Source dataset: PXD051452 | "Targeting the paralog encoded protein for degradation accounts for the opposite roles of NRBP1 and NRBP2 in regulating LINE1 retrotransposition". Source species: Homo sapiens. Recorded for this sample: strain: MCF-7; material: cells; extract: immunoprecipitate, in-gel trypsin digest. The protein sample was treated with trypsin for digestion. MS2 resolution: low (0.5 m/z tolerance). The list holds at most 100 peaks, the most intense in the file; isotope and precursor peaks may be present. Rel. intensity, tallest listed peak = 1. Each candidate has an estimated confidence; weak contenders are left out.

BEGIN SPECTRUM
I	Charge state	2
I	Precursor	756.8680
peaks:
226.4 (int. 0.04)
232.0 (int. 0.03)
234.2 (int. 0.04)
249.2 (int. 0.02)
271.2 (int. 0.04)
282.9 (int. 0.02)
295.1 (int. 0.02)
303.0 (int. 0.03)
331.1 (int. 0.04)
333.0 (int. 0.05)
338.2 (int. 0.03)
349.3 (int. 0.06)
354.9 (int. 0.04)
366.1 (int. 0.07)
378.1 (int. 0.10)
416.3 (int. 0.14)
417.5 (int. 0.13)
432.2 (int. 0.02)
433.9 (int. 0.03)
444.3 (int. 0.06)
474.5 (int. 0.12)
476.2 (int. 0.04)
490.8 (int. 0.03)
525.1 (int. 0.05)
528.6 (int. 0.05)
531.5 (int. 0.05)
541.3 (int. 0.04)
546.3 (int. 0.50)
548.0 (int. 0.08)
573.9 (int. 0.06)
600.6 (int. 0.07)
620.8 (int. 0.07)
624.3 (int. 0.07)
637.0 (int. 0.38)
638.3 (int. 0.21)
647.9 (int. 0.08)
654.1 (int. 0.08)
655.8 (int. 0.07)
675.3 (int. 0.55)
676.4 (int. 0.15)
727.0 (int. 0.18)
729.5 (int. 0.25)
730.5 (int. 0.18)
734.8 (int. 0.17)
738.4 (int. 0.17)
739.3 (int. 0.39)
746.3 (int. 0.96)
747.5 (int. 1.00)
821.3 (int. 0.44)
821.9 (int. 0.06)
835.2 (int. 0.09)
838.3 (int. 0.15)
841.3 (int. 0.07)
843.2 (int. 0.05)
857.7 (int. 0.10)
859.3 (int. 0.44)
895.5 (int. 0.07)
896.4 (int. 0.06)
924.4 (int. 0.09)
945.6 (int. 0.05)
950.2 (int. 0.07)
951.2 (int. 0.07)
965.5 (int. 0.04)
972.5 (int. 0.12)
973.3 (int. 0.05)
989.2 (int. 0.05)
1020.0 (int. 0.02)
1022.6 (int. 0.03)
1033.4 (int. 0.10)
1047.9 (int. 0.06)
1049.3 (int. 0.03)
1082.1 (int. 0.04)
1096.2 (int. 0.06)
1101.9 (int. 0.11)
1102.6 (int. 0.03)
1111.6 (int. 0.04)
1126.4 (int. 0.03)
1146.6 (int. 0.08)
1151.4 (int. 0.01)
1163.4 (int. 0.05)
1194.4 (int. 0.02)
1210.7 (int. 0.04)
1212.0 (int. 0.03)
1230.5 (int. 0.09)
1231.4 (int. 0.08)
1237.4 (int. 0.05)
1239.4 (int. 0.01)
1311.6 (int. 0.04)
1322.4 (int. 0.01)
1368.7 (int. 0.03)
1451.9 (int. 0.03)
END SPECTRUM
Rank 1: (+26)-QQEELLAEENQR
Confidence: strong
Next best: nothing close
Precursor mass error: -0.1 ppm
Cleavages seen: 7 of 11
Species: Homo sapiens
Identified fragments: [(303.0, "y(2)"), (546.3, "y(4)"), (675.3, "y(5)"), (746.3, "y(6)"), (859.3, "y(7)"), (972.5, "y(8)"), (1230.5, "y(10)"), (541.3, "b(4)"), (654.1, "b(5)"), (838.3, "b(7)"), (1210.7, "b(10)"), (747.5, "parent-H2O++"), (676.4, "y(5) M+1"), (973.3, "y(8) M+1"), (1231.4, "y(10) M+1")]